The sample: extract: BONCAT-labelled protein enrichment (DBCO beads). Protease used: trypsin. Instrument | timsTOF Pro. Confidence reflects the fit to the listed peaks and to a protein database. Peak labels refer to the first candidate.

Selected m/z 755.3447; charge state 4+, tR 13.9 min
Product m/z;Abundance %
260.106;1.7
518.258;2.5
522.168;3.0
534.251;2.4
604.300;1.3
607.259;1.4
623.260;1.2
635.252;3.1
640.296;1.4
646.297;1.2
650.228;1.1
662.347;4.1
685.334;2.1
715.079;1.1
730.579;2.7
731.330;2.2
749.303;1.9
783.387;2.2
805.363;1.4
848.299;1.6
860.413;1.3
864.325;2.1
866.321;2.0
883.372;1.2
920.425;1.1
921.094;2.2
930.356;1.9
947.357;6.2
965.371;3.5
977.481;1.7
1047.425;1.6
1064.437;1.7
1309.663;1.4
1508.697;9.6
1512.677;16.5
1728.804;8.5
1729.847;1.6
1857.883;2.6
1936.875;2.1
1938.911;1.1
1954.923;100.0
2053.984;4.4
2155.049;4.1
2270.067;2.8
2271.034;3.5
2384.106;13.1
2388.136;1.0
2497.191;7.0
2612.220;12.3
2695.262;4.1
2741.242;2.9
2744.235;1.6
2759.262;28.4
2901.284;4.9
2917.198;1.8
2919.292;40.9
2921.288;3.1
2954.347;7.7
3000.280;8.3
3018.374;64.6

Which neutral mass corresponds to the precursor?
3017.350 Da, the result of (m/z minus 1.00728) times 4.

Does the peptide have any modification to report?
Yes, the peptide has carbamidomethylation on C2 and oxidation on M3.

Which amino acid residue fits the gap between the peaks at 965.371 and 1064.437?
Gap of 99.066 observed, consistent with residue mass 99.068 for valine (V).

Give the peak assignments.
y4 (534.251) | y5 +K (662.347) | y8 +ESV (977.481) | y13 2+ (783.387) | y15 +EY (1857.883) | y16 +P (1954.923) | y17 +V (2053.984) | y17 3+ (685.334) | y18 +T (2155.049) | y19 +D (2270.067) | y20 +N (2384.106) | y21 +L (2497.191) | y22 +D (2612.220) | y23 +M[Oxidation] (2759.262) | y23 3+ (920.425) | y24 +C[Carbamidomethyl] (2919.292) | y24 4+ (730.579) | b2 +VC[Carbamidomethyl] (260.106) | b4 +M[Oxidation]D (522.168) | b5 +L (635.252) | b7 +ND (864.325) | b8 +T (965.371) | b9 +V (1064.437) | y23-CH4SO (2695.262) | y23-H2O (2741.242) | y24-H2O (2901.284) | b8-H2O (947.357) | a5 (607.259) | PEYK internal (518.258)

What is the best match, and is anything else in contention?
VC[Carbamidomethyl]M[Oxidation]DLNDTVPEYKETTEESVKETER
Conf.: 0.99